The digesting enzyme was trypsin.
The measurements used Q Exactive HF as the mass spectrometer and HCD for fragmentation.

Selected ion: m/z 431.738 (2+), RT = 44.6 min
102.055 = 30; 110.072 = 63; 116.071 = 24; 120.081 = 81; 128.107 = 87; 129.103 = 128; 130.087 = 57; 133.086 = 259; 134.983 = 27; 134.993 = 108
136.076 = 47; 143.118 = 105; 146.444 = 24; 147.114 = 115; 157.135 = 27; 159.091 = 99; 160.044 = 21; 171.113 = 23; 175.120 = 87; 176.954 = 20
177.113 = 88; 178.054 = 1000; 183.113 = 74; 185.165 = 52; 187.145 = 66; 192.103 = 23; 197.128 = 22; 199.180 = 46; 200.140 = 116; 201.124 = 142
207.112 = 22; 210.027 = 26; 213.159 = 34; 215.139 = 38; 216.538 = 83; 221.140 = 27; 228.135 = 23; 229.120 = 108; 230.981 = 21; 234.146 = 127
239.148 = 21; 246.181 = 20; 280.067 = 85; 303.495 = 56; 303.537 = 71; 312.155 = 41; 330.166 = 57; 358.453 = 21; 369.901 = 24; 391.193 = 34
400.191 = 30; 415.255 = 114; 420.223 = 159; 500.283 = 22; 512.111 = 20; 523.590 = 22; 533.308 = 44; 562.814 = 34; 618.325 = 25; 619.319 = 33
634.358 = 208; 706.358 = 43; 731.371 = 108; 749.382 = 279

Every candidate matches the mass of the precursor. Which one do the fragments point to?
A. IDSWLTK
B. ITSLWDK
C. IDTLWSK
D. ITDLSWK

Chosen: C (IDTLWSK). Ion matches (b and y): 4 for A, 4 for B, 8 for C and 6 for D.

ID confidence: confident
Annotated peaks:
129.103 → y1-H2O
130.087 → y1-NH3
147.114 → y1
159.091 → imm. W
201.124 → a2
229.120 → b2
234.146 → y2
312.155 → b3-H2O
330.166 → b3
420.223 → y3
533.308 → y4
634.358 → y5
731.371 → y6-H2O
749.382 → y6